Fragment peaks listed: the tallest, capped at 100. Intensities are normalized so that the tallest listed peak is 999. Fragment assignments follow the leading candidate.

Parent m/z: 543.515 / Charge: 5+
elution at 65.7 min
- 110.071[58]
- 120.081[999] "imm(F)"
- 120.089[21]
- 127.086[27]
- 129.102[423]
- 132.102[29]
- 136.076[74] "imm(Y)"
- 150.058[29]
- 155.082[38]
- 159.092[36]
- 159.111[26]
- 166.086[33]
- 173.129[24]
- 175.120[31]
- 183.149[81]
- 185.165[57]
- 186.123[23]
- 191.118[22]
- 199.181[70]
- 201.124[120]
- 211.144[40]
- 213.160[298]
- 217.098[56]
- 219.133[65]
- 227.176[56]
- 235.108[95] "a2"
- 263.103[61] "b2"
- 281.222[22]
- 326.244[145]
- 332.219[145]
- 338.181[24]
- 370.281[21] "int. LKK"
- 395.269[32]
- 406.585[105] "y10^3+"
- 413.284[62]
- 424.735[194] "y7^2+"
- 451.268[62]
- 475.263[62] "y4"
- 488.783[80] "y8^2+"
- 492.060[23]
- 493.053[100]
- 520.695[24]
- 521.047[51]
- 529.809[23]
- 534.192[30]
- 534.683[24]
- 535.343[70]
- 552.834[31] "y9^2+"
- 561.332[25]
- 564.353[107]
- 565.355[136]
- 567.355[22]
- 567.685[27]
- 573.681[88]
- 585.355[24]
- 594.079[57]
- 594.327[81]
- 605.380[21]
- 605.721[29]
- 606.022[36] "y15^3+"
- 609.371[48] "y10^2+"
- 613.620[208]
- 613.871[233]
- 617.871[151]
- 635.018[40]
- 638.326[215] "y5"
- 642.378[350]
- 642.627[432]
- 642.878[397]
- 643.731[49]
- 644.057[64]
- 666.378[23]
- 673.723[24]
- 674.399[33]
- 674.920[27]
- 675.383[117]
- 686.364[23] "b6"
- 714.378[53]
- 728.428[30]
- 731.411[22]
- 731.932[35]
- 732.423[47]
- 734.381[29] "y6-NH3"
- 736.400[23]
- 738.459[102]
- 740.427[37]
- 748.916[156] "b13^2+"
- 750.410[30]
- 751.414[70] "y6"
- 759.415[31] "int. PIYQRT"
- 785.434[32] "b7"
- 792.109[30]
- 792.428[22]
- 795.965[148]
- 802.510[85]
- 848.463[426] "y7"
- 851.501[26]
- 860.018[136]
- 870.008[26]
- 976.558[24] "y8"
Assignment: FDLRPGVIVRDLDLKKPIYQRTA [high]
Theoretical neutral mass: 2712.5439 Da; Share of listed intensity explained: 31%; Backbone bonds with an ion: 11 of 22; Source protein: S-adenosylmethionine synthase isoform type-2 (MAT2A, P31153); Location: 353-375; Organism: Homo sapiens; Residues whose order the peaks leave open: F1-D2, L3-G6, V9-D13, Q20-A23

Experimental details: Species listed for the study: Escherichia coli and Homo sapiens. Sample details: strain: A549; material: cells. These peptides were analyzed without prior protease digestion. Instrument: Orbitrap Exploris 480 (fragmentation by HCD).